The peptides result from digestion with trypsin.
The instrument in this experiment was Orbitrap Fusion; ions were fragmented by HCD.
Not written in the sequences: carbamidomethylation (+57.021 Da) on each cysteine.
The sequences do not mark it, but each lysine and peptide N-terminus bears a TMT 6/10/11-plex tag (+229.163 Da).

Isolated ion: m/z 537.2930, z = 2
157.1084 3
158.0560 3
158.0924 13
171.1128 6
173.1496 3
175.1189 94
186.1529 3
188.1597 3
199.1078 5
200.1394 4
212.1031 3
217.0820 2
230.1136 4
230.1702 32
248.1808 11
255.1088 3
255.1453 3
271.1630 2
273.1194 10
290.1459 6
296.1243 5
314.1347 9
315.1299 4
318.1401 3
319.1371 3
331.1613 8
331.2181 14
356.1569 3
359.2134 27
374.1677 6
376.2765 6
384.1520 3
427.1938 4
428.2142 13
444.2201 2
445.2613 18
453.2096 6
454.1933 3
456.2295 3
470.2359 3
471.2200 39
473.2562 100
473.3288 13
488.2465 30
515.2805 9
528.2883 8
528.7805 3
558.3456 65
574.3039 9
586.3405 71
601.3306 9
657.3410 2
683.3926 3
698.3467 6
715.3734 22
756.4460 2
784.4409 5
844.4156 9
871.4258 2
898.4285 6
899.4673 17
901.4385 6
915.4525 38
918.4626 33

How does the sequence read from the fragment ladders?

The precursor at m/z 537.2930 with charge 2+ has a neutral mass of 1072.571 Da.

y ladder as read from the C-terminus, with water plus a proton (19.018) as the base:
y1 175.1189: +156.1011 = R
y2 290.1459: +115.0270 = D
y4 488.2465: +198.1006 = a gap that fits P + T (order open)
y5 601.3306: +113.0841 = L/I
y6 715.3734: +114.0428 = N
Whole peptide (MH+) minus the last y ion: 358.21 = E with the terminal +229.16

b series, reading in from the N-terminus, initial value a proton (1.007):
b1 359.2134: +358.2061 = E with the terminal +229.16
b2 473.2562: +114.0428 = N
b3 586.3405: +113.0843 = L/I
b4 683.3926: +97.0521 = P
b5 784.4409: +101.0483 = T
b6 899.4673: +115.0264 = D
From the final b ion to the whole peptide (MH+ minus water): 156.10 = R

Matched to ENIPTDR, 1072.572 Da calc. Note that the steps do not separate L from I.

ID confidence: 99%
Fragment annotation:
y1-H2O 157.1084
y1-NH3 158.0924
internal-PT-CO 171.1128
y1 175.1189
internal-PT 199.1078
internal-TD 217.0820
cleaved tag 230.1702
y2-NH3 273.1194
y2 290.1459
internal-PTD-H2O 296.1243
internal-PTD 314.1347
a1 331.2181
b1 359.2134
y3-NH3 374.1677
a2 445.2613
b2-NH3 456.2295
y4-H2O 470.2359
y4-NH3 471.2200
b2 473.2562
y4 488.2465
parent-H2O^2 528.2883
parent-NH3^2 528.7805
a3 558.3456
b3 586.3405
y5 601.3306
b4 683.3926
y6-NH3 698.3467
y6 715.3734
a5 756.4460
b5 784.4409
b6 899.4673